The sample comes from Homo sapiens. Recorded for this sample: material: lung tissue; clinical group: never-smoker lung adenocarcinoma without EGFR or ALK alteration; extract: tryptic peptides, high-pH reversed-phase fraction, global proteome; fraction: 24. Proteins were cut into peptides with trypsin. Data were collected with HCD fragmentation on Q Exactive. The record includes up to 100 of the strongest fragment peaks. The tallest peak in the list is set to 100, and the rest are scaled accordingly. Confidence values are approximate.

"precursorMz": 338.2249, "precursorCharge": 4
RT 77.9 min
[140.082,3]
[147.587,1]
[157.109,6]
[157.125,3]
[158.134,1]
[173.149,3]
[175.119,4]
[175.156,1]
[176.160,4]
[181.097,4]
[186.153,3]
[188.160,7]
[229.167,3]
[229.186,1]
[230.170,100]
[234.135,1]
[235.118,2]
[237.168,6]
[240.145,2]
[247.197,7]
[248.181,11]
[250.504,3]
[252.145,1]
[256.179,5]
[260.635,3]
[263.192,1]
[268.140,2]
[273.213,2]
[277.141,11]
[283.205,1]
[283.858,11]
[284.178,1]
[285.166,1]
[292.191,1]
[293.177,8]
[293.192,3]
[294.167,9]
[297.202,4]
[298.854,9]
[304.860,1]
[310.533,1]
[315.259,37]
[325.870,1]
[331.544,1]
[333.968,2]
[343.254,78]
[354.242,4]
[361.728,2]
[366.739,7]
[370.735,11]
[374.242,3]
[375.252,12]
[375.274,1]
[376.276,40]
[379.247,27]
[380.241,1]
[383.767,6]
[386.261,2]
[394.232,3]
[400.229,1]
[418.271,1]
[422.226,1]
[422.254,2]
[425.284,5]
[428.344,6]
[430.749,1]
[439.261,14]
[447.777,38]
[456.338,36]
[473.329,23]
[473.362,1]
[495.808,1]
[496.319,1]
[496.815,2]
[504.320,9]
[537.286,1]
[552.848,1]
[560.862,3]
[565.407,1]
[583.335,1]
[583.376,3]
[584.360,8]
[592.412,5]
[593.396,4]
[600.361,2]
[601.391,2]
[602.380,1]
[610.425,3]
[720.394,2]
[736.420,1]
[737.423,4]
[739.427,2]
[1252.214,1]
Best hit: (tmt)-LLHRQPK(tmt)
How sure: very strong
Modified residues: a TMT 6/10/11-plex tag on the N-terminus and a TMT 6/10/11-plex tag on K7; Monoisotopic mass: 1348.8709 Da; Matched intensity: 73%; Bonds covered: 6 of 6; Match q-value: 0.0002; Taxon: Homo sapiens; Measured neutral mass: 1348.870 Da; Residues the ladder does not order: none
Annotation: 230.170 [whole tag]; 343.254 [b1]; 376.276 [y1]; 447.777 [y5++]; 315.259 [a1]; 456.338 [b2]; 379.247 [y4++]; 473.329 [y2]; 439.261 [y5-NH3++]; 375.252 [b4++]; 370.735 [y4-NH3++]; 294.167 [int(HR)]; 298.854 [y5+++]; 504.320 [y6++]; 584.360 [y3-NH3]; 366.739 [b4-NH3++]; 237.168 [y2++]; 428.344 [a2]; 297.202 [b3++]; 593.396 [b3]; 583.376 [y3-H2O]; 250.504 [b4+++]; 293.192 [b5+++]; 333.968 [p-NH3++++]; 601.391 [y3]; 285.166 [int(RQ)]; 422.226 [int(HRQ)]; 495.808 [y6-NH3++]; 565.407 [a3]